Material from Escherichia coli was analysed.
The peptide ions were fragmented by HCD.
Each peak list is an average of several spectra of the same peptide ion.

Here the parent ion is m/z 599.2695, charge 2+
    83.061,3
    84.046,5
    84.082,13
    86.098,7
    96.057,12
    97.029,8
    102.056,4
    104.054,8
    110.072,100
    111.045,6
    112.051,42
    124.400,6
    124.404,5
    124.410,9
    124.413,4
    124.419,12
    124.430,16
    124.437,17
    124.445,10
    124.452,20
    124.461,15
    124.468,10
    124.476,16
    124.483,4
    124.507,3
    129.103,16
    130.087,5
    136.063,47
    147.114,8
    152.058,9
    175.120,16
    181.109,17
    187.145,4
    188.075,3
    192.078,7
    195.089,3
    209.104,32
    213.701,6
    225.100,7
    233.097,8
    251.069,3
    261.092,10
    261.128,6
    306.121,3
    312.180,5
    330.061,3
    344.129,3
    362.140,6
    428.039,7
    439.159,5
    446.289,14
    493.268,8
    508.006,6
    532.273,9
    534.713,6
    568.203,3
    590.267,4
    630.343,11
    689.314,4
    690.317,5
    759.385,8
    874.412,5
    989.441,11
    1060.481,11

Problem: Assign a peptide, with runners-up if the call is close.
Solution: HADDEPC[Carbamidomethyl]VVR
Match confidence: 0.99

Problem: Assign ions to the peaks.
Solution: 175.120 [y1], 630.343 [y5], 759.385 [y6], 874.412 [y7], 989.441 [y8], 1060.481 [y9], 209.104 [b2], 439.159 [b4], 568.203 [b5], 306.121 [b3-H2O], 181.109 [a2], 590.267 [parent-H2O^2], 84.046 [immonium E-H2O], 102.056 [immonium E], 110.072 [immonium H]

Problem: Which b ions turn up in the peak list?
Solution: b2, b4 and b5.

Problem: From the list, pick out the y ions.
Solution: y1, y5, y6, y7, y8 and y9.

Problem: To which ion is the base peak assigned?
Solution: Peak m/z 110.072 -> immonium H: the immonium ion of histidine.